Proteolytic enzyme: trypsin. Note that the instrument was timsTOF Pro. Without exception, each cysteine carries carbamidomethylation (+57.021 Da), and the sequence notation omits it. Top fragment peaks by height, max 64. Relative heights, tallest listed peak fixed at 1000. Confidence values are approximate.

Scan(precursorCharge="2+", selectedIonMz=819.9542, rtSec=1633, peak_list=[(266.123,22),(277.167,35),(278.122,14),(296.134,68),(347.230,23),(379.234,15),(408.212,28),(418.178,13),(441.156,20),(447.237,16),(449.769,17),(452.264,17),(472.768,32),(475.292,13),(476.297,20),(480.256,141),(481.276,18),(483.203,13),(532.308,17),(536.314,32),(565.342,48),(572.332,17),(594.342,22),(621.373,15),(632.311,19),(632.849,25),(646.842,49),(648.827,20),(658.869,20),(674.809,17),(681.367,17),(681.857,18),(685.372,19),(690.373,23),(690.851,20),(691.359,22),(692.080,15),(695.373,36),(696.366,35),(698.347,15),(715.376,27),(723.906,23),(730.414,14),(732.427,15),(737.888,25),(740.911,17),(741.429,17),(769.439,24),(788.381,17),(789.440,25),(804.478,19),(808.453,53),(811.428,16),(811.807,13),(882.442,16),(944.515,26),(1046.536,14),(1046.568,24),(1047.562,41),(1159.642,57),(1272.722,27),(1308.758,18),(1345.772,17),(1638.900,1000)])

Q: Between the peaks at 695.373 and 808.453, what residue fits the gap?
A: The peaks are 113.080 apart, matching leucine or isoleucine (L/I) with residue mass 113.084.

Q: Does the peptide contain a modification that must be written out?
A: Negative.

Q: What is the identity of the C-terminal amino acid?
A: K = lysine.

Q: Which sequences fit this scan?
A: TGHAILHTLYGQSLK (confident, 99%)

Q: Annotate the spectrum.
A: 1638.900 (precursor); 480.256 (b5); 296.134 (b3); 1159.642 (y10); 808.453 (y7); 646.842 (b12++); 695.373 (y6); 472.768 (b9++); 1272.722 (y11); 944.515 (b9); 737.888 (b14-H2O++); 769.439 (y14++); 1046.568 (y9); 347.230 (y3); 266.123 (internal GHA); 681.857 (b13-NH3++); 532.308 (y5); 452.264 (a5); 740.911 (y13++); 811.428 (precursor-NH3++); 278.122 (b3-H2O); 475.292 (y4)

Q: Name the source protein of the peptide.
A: Succinate dehydrogenase flavoprotein subunit (sdhA, Q57AZ4), residues 157 to 171.

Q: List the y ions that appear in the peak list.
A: y3, y4, y5, y6, y7, y9, y10, y11, y13 and y14.